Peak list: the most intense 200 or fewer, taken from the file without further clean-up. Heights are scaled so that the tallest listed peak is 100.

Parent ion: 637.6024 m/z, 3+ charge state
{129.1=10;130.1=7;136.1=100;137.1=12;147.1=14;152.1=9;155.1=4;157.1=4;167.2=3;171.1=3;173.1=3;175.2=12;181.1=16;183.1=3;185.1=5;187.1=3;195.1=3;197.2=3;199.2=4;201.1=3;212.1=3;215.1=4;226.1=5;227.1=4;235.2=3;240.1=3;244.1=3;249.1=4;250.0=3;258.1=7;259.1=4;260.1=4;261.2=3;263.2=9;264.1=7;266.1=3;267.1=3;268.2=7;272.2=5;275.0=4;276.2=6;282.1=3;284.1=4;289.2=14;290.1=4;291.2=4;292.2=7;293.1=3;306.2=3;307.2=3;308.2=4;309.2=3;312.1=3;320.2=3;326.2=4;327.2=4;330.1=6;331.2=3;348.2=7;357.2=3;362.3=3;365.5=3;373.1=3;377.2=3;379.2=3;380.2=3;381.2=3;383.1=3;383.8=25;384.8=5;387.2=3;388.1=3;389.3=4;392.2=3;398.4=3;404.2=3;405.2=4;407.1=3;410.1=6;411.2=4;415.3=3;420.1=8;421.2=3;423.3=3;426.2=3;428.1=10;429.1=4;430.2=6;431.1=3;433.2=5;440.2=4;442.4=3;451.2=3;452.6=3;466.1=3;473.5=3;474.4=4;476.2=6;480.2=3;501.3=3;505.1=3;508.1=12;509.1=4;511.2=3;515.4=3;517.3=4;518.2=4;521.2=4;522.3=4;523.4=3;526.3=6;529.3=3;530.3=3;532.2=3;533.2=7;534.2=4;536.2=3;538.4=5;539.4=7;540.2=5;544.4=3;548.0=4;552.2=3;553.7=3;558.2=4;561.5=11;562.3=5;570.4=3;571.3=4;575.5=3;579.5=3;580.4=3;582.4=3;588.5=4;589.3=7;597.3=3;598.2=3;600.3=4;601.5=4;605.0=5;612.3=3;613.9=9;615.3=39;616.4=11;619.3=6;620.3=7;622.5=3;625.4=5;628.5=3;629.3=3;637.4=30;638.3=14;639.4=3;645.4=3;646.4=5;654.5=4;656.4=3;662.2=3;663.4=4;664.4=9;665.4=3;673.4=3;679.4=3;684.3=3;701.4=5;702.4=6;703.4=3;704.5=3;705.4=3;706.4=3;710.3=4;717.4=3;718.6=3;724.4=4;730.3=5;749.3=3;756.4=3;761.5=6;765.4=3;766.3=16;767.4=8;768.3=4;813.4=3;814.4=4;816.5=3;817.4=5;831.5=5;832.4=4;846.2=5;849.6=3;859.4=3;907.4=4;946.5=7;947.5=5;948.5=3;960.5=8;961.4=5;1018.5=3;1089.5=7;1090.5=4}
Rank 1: YQLS[+79.9663]IHETEDPNDNR
Confidence: very high, 99%
Mods: phosphorylation on S4 | Formula: C76H116N23O33P | Share of listed intensity explained: 21% | Protein's organism: Mus musculus
Fragment assignments: immonium Y 136.1 | y1 175.2 | y2 289.2 | b2 292.2 | y3 404.2 | y10++ 613.9 | y5 615.3 | y5 iso1 616.4 | b6-H3PO4 724.4 | y8 960.5 | y8 iso1 961.4 | y9 1089.5 | y9 iso1 1090.5

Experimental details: Source organism: Mus musculus. Spectra from Orbitrap Fusion Lumos. Low-resolution MS/MS; allow 0.5 m/z on fragment masses.